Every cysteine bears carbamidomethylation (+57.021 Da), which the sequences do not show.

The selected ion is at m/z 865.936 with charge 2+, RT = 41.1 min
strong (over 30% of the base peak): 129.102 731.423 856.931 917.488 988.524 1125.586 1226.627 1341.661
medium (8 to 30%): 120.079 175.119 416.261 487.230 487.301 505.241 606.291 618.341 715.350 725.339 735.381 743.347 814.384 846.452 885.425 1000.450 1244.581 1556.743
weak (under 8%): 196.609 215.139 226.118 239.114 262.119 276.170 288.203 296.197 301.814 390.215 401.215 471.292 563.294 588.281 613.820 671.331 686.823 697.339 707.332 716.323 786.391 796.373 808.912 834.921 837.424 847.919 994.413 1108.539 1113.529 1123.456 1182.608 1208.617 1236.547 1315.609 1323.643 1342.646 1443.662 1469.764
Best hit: GGFKDTHAADLMAGALR (prob. 0.99)
Modified residues: none; Chemical formula: C74H119N23O23S; Calculated mass: 1729.8570 Da; Matched intensity: 89%; Species: Sordaria macrospora; Measured neutral mass: 1729.857 Da
Ions assigned:
| m/z | ion |
|---|---|
| 120.079 | imm. F |
| 175.119 | y1+ |
| 239.114 | int(TH) |
| 262.119 | b3+ |
| 276.170 | int(FK) |
| 288.203 | y2+ |
| 390.215 | b4+ |
| 416.261 | y4+ |
| 487.230 | b5-H2O+ |
| 487.301 | y5+ |
| 505.241 | b5+ |
| 563.294 | y11++ |
| 588.281 | b6-H2O+ |
| 606.291 | b6+ |
| 613.820 | y12++ |
| 618.341 | y6+ |
| 671.331 | y13++ |
| 686.823 | b14++ |
| 715.350 | a7+ |
| 725.339 | b7-H2O+ |
| 731.423 | y7+ |
| 735.381 | y14++ |
| 743.347 | b7+ |
| 786.391 | a8+ |
| 796.373 | b8-H2O+ |
| 808.912 | y15++ |
| 814.384 | b8+ |
| 837.424 | y16++ |
| 846.452 | y8+ |
| 856.931 | prec-H2O++ |
| 885.425 | b9+ |
| 917.488 | y9+ |
| 988.524 | y10+ |
| 1000.450 | b10+ |
| 1113.529 | b11+ |
| 1125.586 | y11+ |
| 1208.617 | y12-H2O+ |
| 1226.627 | y12+ |
| 1244.581 | b12+ |
| 1315.609 | b13+ |
| 1323.643 | y13-H2O+ |
| 1341.661 | y13+ |
| 1443.662 | b15+ |
| 1469.764 | y14+ |
| 1556.743 | b16+ |

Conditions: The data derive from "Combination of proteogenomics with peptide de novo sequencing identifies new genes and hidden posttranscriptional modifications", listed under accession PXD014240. The sample was prepared from Sordaria macrospora. Recorded for this sample: strain: R19027 (wild type); genotype: wild type; genome: PRJNA391581; material: mycelium; time: 7 days; medium: BMM liquid medium; method: trypsin digestion, pH 8. Digestion: trypsin.